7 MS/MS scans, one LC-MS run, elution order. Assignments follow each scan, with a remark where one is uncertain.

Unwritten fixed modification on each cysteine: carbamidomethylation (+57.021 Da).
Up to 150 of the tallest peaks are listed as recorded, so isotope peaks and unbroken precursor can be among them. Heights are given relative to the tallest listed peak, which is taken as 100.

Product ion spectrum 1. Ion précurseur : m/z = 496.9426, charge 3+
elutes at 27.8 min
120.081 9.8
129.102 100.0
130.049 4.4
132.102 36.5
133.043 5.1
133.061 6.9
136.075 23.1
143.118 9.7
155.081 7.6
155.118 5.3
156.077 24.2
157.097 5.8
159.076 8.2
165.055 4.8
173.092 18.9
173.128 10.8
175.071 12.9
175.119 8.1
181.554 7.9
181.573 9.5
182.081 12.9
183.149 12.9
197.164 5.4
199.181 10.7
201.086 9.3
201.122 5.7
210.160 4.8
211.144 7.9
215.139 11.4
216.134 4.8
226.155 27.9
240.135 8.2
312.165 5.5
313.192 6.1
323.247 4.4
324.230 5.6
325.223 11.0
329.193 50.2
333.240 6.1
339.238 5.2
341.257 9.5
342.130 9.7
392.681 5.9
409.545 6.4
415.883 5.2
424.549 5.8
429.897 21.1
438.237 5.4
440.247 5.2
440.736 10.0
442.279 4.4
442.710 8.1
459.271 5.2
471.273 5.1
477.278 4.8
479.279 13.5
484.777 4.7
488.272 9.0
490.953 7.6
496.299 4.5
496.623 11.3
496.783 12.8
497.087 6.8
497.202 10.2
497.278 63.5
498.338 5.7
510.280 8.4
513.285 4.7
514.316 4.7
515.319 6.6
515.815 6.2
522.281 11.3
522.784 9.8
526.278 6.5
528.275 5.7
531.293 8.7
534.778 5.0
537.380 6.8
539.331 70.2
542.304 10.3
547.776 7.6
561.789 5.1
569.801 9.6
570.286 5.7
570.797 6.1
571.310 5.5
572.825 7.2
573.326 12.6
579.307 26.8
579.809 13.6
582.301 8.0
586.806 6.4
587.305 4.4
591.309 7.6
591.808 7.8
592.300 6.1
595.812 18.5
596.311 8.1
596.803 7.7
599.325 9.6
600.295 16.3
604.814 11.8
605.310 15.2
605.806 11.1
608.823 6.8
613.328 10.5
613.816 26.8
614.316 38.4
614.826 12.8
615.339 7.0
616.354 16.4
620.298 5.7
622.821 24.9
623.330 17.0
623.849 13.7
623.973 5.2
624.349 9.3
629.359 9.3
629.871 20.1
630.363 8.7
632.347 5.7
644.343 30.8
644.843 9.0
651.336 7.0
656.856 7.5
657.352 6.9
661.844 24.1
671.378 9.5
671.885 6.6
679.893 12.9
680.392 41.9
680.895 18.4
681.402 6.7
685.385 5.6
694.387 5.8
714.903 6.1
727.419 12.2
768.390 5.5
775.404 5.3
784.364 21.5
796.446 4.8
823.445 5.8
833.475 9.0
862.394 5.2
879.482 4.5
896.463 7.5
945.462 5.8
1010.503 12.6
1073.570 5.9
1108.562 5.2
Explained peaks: y1+ +L 132.102, b2+ +VG 157.097, b6+ 542.304, b7+ +G 599.325, b8+ +K 727.419, b12++ 522.281, b13++ +N 579.307, b14++ +S 622.821, b7-NH3+ 582.301, b9-H2O+ 796.446, b13-NH3++ 570.797, b14-H2O++ 613.816, a2+ 129.102, b12++ isotope 522.784, b13++ isotope 579.809, b14-H2O++ isotope 614.316
Proposed peptide: VGRTGAGKSATGNSIL - firm, 99%
Elemental formula: C61H109N21O22
Source protein: GTPase IMAP family member 1 (GIMAP1, Q8WWP7)

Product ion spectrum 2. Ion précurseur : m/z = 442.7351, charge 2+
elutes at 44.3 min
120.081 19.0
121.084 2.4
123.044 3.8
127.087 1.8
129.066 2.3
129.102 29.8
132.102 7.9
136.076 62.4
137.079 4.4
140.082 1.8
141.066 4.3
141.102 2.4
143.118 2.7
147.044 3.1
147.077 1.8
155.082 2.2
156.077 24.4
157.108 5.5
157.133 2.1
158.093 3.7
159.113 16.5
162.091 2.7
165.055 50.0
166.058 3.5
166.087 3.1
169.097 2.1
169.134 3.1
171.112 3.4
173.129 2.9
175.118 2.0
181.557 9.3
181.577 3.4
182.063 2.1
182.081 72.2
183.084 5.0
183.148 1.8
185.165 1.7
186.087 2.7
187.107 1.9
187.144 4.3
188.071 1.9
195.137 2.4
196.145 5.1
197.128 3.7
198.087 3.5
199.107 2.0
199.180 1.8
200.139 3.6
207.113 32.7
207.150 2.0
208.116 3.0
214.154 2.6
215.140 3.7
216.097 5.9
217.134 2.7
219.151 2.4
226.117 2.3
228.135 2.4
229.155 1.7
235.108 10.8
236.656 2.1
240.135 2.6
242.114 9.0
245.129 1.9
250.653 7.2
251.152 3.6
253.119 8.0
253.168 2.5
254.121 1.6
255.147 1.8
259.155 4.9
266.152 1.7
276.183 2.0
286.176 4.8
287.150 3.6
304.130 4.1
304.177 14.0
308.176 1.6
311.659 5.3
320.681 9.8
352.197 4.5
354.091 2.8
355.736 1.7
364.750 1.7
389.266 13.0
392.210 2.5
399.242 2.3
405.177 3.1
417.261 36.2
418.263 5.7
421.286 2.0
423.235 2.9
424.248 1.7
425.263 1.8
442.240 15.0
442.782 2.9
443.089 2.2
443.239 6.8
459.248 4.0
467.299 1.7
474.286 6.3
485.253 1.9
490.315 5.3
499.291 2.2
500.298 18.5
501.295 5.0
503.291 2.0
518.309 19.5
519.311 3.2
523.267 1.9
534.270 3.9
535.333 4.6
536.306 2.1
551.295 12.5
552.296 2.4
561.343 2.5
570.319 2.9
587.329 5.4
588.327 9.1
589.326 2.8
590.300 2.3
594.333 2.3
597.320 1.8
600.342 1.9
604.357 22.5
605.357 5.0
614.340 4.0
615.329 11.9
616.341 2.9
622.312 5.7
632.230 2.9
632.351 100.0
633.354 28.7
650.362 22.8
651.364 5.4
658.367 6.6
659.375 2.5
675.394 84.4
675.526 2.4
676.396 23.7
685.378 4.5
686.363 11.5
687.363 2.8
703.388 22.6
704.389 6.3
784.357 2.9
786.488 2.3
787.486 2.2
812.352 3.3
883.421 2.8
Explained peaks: y1+ +Y 182.081, y2+ +A 253.119, b2+ +RF 304.177, b3+ +L 417.261, b4+ +T 518.309, b5+ +N 632.351, b6+ +A 703.388, b6++ 352.197, y2-H2O+ 235.108, b2-NH3+ 287.150, b4-H2O+ 500.298, b4-H2O++ 250.653, b5-H2O+ 614.340, b5-NH3+ 615.329, b6-H2O+ 685.378, b6-NH3+ 686.363, a2+ 276.183, a3+ 389.266, a4+ 490.315, a5+ 604.357, a6+ 675.394, int(NA-CO) 158.093, int(NA) 186.087, int(LT-CO) 187.144, int(LT-H2O) 197.128, int(TN-H2O) 198.087, int(LT) 215.140, int(TN) 216.097, immonium F 120.081, immonium Y 136.076, immonium F isotope 121.084, immonium Y isotope 137.079, y1+ isotope 183.084, b4-H2O++ isotope 251.152, y2+ isotope 254.121, b3+ isotope 418.263, b4+ isotope 519.311, a5+ isotope 605.357, b5+ isotope 633.354, a6+ isotope 676.396, b6-NH3+ isotope 687.363, b6+ isotope 704.389
Proposed peptide: RFLTNAY - good, 85%
Elemental formula: C41H61N11O11

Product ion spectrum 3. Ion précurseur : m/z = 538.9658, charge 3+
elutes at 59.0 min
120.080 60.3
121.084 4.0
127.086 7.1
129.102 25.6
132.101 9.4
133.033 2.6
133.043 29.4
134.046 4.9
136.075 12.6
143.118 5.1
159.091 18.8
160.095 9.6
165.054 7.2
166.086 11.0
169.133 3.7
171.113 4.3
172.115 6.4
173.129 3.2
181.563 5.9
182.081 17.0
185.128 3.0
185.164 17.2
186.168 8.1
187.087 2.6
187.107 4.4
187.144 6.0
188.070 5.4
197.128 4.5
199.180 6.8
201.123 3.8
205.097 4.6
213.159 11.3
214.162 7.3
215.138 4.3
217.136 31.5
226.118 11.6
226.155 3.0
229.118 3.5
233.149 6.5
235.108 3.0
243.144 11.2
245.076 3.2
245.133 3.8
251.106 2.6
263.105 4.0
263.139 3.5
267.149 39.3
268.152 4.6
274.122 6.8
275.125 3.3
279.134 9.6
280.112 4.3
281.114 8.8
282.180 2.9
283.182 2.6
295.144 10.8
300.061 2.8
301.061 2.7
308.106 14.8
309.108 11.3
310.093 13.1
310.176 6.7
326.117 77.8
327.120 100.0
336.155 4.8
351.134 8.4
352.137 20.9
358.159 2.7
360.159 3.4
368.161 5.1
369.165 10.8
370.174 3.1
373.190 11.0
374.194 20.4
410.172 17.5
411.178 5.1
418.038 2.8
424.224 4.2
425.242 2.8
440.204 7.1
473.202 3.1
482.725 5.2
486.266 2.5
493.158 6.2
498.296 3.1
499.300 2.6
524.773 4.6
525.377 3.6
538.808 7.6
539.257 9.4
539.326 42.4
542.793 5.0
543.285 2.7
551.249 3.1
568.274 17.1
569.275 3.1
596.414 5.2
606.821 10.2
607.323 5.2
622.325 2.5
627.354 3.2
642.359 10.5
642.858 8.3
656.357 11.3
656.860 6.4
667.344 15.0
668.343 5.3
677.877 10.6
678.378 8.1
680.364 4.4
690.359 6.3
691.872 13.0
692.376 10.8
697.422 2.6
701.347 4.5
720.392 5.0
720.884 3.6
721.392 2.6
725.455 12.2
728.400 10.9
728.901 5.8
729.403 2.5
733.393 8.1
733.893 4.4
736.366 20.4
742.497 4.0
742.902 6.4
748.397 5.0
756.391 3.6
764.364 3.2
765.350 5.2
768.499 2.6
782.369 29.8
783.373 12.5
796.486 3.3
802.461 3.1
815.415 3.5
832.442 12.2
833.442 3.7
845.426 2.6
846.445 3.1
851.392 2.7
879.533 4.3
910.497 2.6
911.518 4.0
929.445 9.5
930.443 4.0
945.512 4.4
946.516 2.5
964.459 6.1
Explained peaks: y1+ +L 132.101, y2+ +T 233.149, y12++ 680.364, b4+ 498.296, b5+ +E 627.354, b6+ +E 756.391, b9++ +ATR 542.793, b10++ +Q 606.821, b11++ +V 656.357, b12++ +A 691.872, y2-H2O+ 215.138, y9-NH3++ 486.266, b2-NH3++ 120.080, b13-H2O++ 733.393, a6+ 728.400, b10++ isotope 607.323, b11++ isotope 656.860, b12++ isotope 692.376, a6+ isotope 729.403, b13-H2O++ isotope 733.893
Proposed peptide: VRELEEATRQVATL - good, 90%
Elemental formula: C68H119N21O24
Source protein: Protein KIBRA (WWC1, Q8IX03)
Likely co-fragmented peptide: FFDVGSNKY (2+, m/z 538.76): y1+ 182.081, b2+ 295.144, y2+ 310.176, b3+ 410.172, y5+ 568.274, y6+ 667.344, y7+ 782.369

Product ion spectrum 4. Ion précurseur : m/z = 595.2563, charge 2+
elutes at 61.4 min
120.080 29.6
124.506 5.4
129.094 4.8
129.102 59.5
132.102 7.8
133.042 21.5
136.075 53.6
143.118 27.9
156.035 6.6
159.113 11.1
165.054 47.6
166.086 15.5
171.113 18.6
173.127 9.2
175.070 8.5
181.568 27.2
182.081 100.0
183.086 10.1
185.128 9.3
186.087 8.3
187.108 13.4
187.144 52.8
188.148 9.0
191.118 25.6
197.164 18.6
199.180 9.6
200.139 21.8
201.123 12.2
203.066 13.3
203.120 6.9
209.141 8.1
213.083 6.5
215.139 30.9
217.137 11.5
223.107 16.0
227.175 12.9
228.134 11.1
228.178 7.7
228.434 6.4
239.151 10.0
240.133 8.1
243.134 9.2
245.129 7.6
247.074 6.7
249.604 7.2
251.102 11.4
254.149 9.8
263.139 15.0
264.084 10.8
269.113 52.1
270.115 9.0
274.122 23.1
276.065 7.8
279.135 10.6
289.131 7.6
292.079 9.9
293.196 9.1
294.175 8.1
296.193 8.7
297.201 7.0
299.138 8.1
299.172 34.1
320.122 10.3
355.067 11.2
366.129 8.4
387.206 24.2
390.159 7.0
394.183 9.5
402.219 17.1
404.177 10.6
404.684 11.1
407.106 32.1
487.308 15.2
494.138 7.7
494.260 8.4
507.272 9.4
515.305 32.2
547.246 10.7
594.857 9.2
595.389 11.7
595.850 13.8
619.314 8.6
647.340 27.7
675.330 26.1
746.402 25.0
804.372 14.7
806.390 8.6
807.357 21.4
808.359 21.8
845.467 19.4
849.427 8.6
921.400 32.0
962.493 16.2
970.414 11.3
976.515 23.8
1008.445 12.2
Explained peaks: y1+ +Y 182.081, y2+ +S 269.113, b2+ +KC 289.131, b3+ +L 402.219, b4+ +I 515.305, b5+ +C 675.330, b7+ +MD 921.400, b8+ +S 1008.445, y2-H2O+ 251.102, y3-H2O+ 366.129, a4+ 487.308, a5+ 647.340, int(CLI) 387.206, int(CMD) 407.106, int(CMDS) 494.138, immonium C(cam) 133.042, immonium Y 136.075, y1+ isotope 183.086, y2+ isotope 270.115
Proposed peptide: KCLICMDSY - good, 95%
Elemental formula: C49H80N12O16S3
Source protein: E3 ubiquitin-protein ligase RNF220 (RNF220, Q5VTB9)

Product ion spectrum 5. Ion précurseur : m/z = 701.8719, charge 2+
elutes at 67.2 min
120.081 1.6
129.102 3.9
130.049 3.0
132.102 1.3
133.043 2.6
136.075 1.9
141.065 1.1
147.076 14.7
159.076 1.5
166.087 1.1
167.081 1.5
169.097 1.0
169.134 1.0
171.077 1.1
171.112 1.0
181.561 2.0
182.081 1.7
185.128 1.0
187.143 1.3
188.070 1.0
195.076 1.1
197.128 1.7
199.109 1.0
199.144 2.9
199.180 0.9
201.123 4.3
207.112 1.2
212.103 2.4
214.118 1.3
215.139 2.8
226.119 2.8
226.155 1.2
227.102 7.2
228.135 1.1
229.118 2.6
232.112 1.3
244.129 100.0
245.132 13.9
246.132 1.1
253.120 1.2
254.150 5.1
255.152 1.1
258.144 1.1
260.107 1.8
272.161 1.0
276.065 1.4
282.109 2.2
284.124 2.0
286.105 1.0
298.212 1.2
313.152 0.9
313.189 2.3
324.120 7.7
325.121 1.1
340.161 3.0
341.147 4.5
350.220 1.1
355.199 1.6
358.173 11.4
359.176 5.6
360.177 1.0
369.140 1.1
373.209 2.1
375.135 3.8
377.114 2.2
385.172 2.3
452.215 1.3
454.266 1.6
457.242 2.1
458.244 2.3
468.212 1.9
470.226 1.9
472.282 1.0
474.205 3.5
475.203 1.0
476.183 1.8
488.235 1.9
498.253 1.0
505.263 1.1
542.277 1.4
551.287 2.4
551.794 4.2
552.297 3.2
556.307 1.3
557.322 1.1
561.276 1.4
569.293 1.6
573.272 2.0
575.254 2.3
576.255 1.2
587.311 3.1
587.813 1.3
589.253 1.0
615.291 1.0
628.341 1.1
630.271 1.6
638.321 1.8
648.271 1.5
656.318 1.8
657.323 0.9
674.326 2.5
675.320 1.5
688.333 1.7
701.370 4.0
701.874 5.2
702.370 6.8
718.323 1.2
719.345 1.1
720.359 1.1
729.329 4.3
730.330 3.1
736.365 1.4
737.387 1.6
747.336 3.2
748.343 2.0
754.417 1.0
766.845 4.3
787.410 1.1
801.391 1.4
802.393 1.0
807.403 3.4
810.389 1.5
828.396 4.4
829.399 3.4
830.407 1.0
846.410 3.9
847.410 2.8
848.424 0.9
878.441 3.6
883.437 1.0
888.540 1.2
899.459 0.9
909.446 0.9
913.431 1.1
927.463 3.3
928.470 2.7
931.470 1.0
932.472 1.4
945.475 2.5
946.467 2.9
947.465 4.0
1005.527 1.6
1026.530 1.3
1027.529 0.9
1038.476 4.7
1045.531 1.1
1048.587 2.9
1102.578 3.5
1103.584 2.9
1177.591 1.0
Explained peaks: -
Proposed peptide: unidentified

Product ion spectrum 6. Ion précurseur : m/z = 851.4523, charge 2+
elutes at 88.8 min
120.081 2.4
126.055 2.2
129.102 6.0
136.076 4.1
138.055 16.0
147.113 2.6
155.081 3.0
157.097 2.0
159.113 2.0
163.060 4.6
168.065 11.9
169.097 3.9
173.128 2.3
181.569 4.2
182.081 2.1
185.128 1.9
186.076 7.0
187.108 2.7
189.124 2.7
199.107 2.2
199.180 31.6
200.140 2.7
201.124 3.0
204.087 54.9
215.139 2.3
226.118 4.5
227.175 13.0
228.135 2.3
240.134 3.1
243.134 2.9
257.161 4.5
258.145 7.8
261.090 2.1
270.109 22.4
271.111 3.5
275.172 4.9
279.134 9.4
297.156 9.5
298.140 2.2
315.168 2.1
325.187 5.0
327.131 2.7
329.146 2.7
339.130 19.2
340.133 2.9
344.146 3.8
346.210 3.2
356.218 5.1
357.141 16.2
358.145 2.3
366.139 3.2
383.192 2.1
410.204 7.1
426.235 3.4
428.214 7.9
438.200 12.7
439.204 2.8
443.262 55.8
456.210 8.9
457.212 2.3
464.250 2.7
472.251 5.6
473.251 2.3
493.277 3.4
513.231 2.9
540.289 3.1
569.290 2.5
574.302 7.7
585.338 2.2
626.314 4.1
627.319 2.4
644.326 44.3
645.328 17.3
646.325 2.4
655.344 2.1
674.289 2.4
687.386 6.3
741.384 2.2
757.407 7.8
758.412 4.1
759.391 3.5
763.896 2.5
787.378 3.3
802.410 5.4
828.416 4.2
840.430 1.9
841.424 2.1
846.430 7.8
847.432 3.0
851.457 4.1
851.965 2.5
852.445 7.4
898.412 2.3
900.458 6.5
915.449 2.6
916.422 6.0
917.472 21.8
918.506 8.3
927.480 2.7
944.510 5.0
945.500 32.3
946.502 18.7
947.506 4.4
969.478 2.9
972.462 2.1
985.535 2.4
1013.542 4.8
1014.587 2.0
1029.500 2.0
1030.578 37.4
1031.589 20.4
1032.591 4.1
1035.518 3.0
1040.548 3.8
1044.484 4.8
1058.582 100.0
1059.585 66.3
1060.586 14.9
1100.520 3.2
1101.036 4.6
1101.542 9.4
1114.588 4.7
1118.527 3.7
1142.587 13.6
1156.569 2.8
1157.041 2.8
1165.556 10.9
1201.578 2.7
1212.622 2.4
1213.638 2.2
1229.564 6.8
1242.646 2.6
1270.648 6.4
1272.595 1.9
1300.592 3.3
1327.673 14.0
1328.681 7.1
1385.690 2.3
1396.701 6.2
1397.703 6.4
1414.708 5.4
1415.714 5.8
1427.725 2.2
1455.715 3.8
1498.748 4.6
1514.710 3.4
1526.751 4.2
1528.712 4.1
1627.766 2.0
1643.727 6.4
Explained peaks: y2+ +GL 189.124, y7+ 644.326, y8+ +L 757.407, b4+ 472.251, b5+ +L 585.338, b7+ +SS 759.391, b8+ +S 846.430, b9+ +V 945.500, b10+ +L 1058.582, b13+ +PGD 1327.673, b14+ +S 1414.708, y7-H2O+ 626.314, b6-NH3+ 655.344, b7-H2O+ 741.384, b8-H2O+ 828.416, b9-H2O+ 927.480, b9-H2O++ 464.250, b14-H2O+ 1396.701, b14-NH3+ 1397.703, p++ 851.457, int(PGD) 270.109, int(PGDS) 357.141, int(LPGD) 383.192, int(PGDSV) 456.210, int(PGDSVG) 513.231, int(PGD) isotope 271.111, int(PGDS) isotope 358.145, int(PGDSV) isotope 457.212, b4+ isotope 473.251, y7-H2O+ isotope 627.319, y7+ isotope 645.328, y7+ 2nd isotope 646.325, y8+ isotope 758.412, b8+ isotope 847.432, p++ isotope 851.965, b9+ isotope 946.502, b9+ 2nd isotope 947.506, b10+ isotope 1059.585, b10+ 2nd isotope 1060.586, b13+ isotope 1328.681, b14+ isotope 1415.714
Proposed peptide: TRVDLSSSVLPGDSVGL - firm, 99%
Elemental formula: C72H124N20O27
Source protein: E3 ubiquitin-protein ligase parkin (PRKN, O60260)

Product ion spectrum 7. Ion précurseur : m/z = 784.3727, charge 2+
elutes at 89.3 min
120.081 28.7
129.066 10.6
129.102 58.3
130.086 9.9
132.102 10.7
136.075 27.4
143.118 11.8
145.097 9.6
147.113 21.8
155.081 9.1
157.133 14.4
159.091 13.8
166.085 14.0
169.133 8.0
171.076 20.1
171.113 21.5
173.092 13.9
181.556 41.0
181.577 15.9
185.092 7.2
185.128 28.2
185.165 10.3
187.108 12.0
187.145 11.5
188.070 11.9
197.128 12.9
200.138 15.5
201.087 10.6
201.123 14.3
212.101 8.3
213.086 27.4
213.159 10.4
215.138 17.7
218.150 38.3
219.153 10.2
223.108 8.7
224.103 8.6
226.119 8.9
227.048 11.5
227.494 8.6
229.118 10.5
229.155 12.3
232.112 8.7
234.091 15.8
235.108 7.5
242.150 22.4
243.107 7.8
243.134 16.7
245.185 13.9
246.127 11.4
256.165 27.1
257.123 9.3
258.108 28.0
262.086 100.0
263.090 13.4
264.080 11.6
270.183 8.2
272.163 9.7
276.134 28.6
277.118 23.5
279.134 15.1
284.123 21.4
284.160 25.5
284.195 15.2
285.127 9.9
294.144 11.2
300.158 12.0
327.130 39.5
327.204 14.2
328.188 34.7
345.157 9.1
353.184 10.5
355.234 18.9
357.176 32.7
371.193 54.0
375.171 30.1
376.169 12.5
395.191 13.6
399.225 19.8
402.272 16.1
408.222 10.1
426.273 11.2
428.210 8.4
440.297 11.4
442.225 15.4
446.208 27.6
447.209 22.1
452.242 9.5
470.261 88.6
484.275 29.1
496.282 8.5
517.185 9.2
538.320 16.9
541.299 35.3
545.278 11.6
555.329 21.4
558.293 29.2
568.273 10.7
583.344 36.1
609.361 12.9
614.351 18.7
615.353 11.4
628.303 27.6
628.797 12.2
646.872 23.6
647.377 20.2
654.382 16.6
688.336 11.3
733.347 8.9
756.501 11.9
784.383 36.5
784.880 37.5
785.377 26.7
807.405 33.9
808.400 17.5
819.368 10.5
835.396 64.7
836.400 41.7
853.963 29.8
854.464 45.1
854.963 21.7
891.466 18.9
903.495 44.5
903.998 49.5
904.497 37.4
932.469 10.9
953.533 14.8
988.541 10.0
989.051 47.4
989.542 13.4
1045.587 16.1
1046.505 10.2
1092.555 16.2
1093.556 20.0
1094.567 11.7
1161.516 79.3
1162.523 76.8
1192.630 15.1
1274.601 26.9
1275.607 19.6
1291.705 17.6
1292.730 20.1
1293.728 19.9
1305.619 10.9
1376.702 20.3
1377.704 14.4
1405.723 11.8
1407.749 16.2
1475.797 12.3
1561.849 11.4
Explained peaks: y1+ +F 166.085, y2+ +Q 294.144, y6+ 733.347, b7+ 835.396, b10+ +PND 1161.516, b11+ +L 1274.601, y2-H2O+ 276.134, y2-NH3+ 277.118, a2+ 187.108, a7+ 807.405, immonium F 120.081, b7+ isotope 836.400, b10+ isotope 1162.523, b11+ isotope 1275.607
Proposed peptide: DVTRESFPNDLQF - good, 90%
Elemental formula: C69H102N18O24
Source protein: CLIP-associating protein 2 (CLASP2, O75122)

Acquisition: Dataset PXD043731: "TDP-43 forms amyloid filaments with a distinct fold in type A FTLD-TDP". The biological source of the sample is Homo sapiens. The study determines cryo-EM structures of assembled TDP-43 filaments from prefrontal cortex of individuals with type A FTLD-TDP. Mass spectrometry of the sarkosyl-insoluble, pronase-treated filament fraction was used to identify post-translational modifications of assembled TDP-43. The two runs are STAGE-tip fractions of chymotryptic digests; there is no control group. Proteolytic enzyme: chymotrypsin. Precursors were fragmented using HCD; instrument: Orbitrap Eclipse.